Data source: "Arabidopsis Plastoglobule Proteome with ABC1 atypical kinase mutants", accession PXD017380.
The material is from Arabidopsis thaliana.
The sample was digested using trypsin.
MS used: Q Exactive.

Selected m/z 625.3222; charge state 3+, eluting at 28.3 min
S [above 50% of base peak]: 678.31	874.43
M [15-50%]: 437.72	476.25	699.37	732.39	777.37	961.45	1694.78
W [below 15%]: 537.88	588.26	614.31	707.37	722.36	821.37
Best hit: VVKEDQLTSPVSDSVDR
Confidence in the match: high
Competing matches: none
Modified residues: none | Chemical formula: C78H132N22O31 | Calculated monoisotopic mass: 1872.9429 Da | Backbone bonds with an ion: 6 of 16
Annotation: y(8)++ (437.72), y(4)+ (476.25), y(6)+ (678.31), b(6)+ (699.37), y(7)+ (777.37), y(8)+ (874.43), y(9)+ (961.45)